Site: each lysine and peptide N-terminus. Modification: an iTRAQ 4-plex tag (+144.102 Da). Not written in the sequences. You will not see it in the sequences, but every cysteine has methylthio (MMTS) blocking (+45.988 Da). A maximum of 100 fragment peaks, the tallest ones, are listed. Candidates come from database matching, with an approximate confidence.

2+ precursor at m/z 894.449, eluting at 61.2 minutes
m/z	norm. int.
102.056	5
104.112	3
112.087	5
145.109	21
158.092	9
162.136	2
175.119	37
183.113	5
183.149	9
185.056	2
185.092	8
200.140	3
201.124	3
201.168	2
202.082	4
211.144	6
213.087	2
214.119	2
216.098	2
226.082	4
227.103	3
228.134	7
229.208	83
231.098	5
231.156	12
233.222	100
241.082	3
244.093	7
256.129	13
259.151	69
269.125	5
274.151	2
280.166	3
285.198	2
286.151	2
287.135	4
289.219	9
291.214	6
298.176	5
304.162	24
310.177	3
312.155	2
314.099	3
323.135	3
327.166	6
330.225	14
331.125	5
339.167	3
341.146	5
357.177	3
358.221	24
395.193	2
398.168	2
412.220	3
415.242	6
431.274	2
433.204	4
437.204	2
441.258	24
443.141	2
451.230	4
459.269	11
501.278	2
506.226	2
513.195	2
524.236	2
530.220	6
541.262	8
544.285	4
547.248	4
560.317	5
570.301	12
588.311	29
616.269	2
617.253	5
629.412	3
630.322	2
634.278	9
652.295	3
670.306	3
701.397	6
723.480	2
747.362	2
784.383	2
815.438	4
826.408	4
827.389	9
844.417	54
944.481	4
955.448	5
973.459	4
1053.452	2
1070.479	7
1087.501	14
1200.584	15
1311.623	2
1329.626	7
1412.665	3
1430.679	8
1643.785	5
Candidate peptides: {"NVTELNEPLSNEER": "almost certain, 99%"}
PTMs: only the fixed ones; Chemical formula: C71[13C]3H122N21[15N]O29; Calculated mass: 1786.8819 Da; Bond coverage: 13 of 13; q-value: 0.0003; From protein: 14-3-3 protein gamma (Ywhag, P61982); Protein positions: 29-42
Ion assignments:
175.119	y1
304.162	y2
433.204	y3
547.248	y4
634.278	y5
747.362	y6
844.417	y7
973.459	y8
1087.501	y9
1200.584	y10
1329.626	y11
1430.679	y12
259.151	b1
358.221	b2
459.269	b3
588.311	b4
701.397	b5
815.438	b6
944.481	b7
158.092	y1-NH3
286.151	y2-H2O
287.135	y2-NH3
530.220	y4-NH3
616.269	y5-H2O
617.253	y5-NH3
826.408	y7-H2O
827.389	y7-NH3
955.448	y8-H2O
1070.479	y9-NH3
1311.623	y11-H2O
1412.665	y12-H2O
441.258	b3-H2O
570.301	b4-H2O
231.156	a1
330.225	a2
431.274	a3
560.317	a4
183.113	int. VT-H2O
183.149	int. PL-CO
200.140	int. LN-CO
201.124	int. VT
202.082	int. SN
211.144	int. PL
213.087	int. TE-H2O
216.098	int. NE-CO
226.082	int. NE-H2O
227.103	int. EP
228.134	int. LN
231.098	int. TE
244.093	int. NE
280.166	int. PLS-H2O
298.176	int. PLS
323.135	int. NEP-H2O
331.125	int. SNE
339.167	int. ELN-H2O
341.146	int. NEP
357.177	int. ELN
412.220	int. PLSN
541.262	int. PLSNE
670.306	int. PLSNEE
102.056	imm E
112.087	imm R-NH3
145.109	whole tag

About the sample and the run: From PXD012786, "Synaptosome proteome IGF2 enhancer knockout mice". Derived from Mus musculus. Recorded for this sample: strain: 129S1 background; material: striatal synaptosomes; itraq channels: wild type and Igf2 enhancer knockout striatum pools. Proteolysis: trypsin. Instrument for these spectra: Q Exactive.